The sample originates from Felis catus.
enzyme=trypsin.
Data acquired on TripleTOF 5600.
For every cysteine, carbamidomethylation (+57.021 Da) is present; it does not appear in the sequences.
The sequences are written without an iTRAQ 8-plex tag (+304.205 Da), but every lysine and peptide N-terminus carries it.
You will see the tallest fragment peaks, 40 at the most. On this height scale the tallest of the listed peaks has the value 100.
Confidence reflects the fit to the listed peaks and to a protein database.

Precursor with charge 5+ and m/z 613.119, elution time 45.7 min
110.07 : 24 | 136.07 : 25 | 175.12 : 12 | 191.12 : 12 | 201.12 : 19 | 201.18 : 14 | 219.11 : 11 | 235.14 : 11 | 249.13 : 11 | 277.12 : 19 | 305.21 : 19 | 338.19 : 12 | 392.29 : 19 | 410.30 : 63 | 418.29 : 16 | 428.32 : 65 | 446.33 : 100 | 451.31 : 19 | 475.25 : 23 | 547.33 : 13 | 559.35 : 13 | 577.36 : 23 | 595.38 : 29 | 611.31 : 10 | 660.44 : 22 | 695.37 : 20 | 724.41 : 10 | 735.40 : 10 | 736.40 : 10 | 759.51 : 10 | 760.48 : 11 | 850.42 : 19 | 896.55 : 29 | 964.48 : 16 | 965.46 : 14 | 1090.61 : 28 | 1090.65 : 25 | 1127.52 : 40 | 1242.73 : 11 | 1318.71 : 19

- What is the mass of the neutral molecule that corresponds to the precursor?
  (m/z − 1.00728) × 5 = 3060.559 Da.

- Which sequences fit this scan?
  LELVHHGPMAVAFEVYNDFLHYR (very strong)

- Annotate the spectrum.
  175.12 = y1, 475.25 = y3, 735.40 = y5, 850.42 = y6, 964.48 = y7, 1127.52 = y8, 418.29 = b1, 547.33 = b2, 896.55 = b5, 1090.61 = b7, 1318.71 = b9, 695.37 = b10++, 110.07 = imm. H

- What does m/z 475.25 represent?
  The ion observed at m/z 475.25 is y3. It represents the last 3 residues (HYR), charge 1+.

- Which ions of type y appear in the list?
  y1, y3, y5, y6, y7 and y8.

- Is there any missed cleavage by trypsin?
  None were missed.

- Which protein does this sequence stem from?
  Dipeptidyl peptidase 1 (CTSC, A0ABI7Y3X7), residues 362 to 384.